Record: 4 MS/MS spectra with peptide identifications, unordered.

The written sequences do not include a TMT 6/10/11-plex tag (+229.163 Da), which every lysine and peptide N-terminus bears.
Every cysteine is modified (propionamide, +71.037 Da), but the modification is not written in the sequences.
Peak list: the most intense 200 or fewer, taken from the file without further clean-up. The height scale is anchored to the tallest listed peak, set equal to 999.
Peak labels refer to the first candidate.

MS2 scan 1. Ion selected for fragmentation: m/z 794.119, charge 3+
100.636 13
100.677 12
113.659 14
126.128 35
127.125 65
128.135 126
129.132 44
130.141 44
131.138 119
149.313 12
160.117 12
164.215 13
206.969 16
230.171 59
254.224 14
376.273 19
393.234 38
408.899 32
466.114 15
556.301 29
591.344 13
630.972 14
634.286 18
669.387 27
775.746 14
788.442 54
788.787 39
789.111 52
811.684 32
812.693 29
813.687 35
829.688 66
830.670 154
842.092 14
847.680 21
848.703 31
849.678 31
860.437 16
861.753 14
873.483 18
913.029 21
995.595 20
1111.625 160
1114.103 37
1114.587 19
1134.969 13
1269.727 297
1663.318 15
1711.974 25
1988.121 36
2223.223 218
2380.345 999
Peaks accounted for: 126.128 -> reporter; 127.125 -> reporter; 128.135 -> reporter; 129.132 -> reporter; 130.141 -> reporter; 131.138 -> reporter; 230.171 -> tag ion; 376.273 -> y1; 393.234 -> b1; 556.301 -> b2; 669.387 -> b3; 788.442 -> p-17^3; 913.029 -> y14^2; 1111.625 -> b7; 1269.727 -> y9; 1711.974 -> y13; 1988.121 -> y15; 2380.345 -> p
Sequence: YYITIIDAPGHRDFIK
Reliability: high, 90%
Elemental formula: C107[13C]8H176N24[15N]2O28 | Protein: Elongation factor 1-alpha 2 (Eef1a2, P62631) | Position in protein: 85-100

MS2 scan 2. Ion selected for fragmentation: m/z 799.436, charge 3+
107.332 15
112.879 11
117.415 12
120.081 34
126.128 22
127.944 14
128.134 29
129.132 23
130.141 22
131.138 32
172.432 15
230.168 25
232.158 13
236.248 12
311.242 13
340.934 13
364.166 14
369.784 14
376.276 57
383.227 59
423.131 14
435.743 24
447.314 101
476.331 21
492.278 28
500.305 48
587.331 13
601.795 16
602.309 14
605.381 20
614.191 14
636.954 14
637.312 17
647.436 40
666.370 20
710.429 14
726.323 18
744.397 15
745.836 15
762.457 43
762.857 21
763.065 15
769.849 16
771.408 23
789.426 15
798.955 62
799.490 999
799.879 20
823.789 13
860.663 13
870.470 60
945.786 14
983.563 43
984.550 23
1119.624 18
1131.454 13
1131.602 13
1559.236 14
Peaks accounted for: 120.081 -> imm. F; 126.128 -> reporter; 128.134 -> reporter; 129.132 -> reporter; 130.141 -> reporter; 131.138 -> reporter; 376.276 -> y1; 447.314 -> y2; 500.305 -> b3; 647.436 -> y4; 762.457 -> y5; 771.408 -> b5; 870.470 -> b6; 983.563 -> b7; 1119.624 -> y8
Sequence: QAAPCVLFFDELDSIAK
Reliability: very high, 99%
Elemental formula: C104[13C]8H176N22[15N]2O31S | Protein: Transitional endoplasmic reticulum ATPase (Vcp, Q01853) | Position in protein: 568-584

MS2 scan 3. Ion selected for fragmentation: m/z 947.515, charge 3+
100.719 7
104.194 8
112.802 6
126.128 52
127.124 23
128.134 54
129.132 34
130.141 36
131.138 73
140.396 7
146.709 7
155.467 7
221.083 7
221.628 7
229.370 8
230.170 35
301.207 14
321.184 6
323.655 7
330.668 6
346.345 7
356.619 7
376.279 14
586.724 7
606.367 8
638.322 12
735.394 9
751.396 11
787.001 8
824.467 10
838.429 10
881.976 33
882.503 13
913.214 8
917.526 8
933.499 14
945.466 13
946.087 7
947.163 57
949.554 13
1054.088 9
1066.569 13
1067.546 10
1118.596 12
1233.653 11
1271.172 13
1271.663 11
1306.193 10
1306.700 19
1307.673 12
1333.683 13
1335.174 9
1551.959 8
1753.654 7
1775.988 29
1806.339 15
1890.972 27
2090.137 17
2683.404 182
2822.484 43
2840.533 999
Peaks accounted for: 126.128 -> reporter; 127.124 -> reporter; 128.134 -> reporter; 129.132 -> reporter; 130.141 -> reporter; 131.138 -> reporter; 230.170 -> tag ion; 301.207 -> b1; 376.279 -> y1; 606.367 -> y3; 638.322 -> b3; 735.394 -> y4; 751.396 -> b4; 824.467 -> b10^2; 838.429 -> b5; 881.976 -> b11^2; 933.499 -> b6-18; 949.554 -> y6; 1775.988 -> y11; 2090.137 -> y14; 2840.533 -> p
Sequence: ACYLSINPQKDETLETEK
Reliability: high, 90%
Elemental formula: C116[13C]12H209N26[15N]3O40S | Protein: Alpha-centractin (Actr1a, P61164) | Position in protein: 221-238

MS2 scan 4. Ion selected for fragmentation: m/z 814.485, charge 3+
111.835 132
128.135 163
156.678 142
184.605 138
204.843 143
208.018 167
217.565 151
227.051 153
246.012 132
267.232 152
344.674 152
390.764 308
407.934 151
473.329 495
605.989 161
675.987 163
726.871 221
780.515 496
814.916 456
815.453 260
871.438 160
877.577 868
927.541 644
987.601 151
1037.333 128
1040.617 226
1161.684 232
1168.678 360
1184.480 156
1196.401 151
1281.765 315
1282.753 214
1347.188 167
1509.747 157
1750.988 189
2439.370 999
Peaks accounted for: 128.135 -> reporter; 390.764 -> y5^2; 473.329 -> y2; 780.515 -> y5; 877.577 -> y6; 927.541 -> b6; 1040.617 -> b7; 1168.678 -> b8; 1281.765 -> b9
Sequence: LLDLENIQIPDAPPPIPK
Reliability: high, 90%
Elemental formula: C108[13C]8H191N23[15N]2O31 | Protein: Engulfment and cell motility protein 1 (Elmo1, Q8BPU7) | Position in protein: 698-715

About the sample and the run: Sample source (organism): Mus musculus. Proteolysis was carried out with trypsin. The mass spectrometer was LTQ Orbitrap Velos. Where isotope peaks gave a fragment's charge, it was converted to its singly charged m/z.